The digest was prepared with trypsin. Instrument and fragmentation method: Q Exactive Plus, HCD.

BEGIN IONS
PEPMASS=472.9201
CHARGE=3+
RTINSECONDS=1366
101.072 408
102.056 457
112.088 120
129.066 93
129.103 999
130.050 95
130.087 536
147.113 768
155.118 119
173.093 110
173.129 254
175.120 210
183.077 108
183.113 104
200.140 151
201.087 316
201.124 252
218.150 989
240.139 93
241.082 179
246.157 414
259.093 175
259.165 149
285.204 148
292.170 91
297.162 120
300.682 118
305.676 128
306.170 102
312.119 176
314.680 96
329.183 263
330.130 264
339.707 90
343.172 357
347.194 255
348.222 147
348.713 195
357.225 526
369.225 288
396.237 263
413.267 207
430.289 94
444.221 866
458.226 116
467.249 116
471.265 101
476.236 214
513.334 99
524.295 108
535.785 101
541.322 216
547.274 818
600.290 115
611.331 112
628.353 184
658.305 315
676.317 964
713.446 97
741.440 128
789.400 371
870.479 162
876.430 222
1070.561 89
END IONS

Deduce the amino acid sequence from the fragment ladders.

The precursor's neutral mass is 1415.738 Da, given m/z 472.9201 and charge 3+.

The y series is read from the C-terminus and starts from water plus a proton (19.018):
y1 147.113: +128.095 = K
y2 218.150: +71.037 = A
y3 347.194: +129.044 = E
y4 476.236: +129.042 = E
y5 547.274: +71.038 = A
y6 676.317: +129.043 = E
y7 789.400: +113.083 = L/I
y8 876.430: +87.030 = S
Remainder from the last y ion to MH+: 540.32 = a gap (residues unknown)

b-ion ladder, read starting at the N-terminus, from a single proton (1.007):
b2 285.204: +284.197 = a mass that would fit K + R
b3 413.267: +128.063 = Q
b4 541.322: +128.055 = Q
b5 628.353: +87.031 = S
b6 741.440: +113.087 = L/I
b7 870.479: +129.039 = E
b9 1070.561: +200.082 = a mass that would fit A + E
Last b -> MH+ - H2O (whole peptide): 328.17 = a gap (residues unknown)

These steps get as far as (284.197 Da)QQSLEAEEAK, leaving the gaps open. L stands for leucine or isoleucine, which have the same mass.

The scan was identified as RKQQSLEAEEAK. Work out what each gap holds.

RK accounts for the 284.197 gap (calc. 284.196).
Its calculated mass is 1415.737 Da, and the precursor gives 1415.738.

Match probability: 99%
Peak identities: 101.072 is imm. Q, 102.056 is imm. E, 112.088 is imm. R-NH3, 129.103 is y1-H2O, 130.087 is y1-NH3, 147.113 is y1, 173.093 is EA-CO internal, 183.077 is EA-H2O internal, 200.140 is y2-H2O, 201.087 is EA internal, 201.124 is y2-NH3, 218.150 is y2, 241.082 is EE-H2O internal, 259.093 is EE internal, 285.204 is b2, 305.676 is b5-H2O(2+), 306.170 is b5-NH3(2+), 312.119 is EAE-H2O internal, 314.680 is b5(2+), 329.183 is y3-H2O, 330.130 is EAE internal, 347.194 is y3, 396.237 is b3-NH3, 413.267 is b3, 458.226 is y4-H2O, 467.249 is parent-NH3(3+), 471.265 is b8(2+), 476.236 is y4, 524.295 is b4-NH3, 535.785 is b9(2+), 541.322 is b4, 547.274 is y5, 611.331 is b5-NH3, 628.353 is b5, 658.305 is y6-H2O, 676.317 is y6, 713.446 is a6, 741.440 is b6, 789.400 is y7, 870.479 is b7, 876.430 is y8, 1070.561 is b9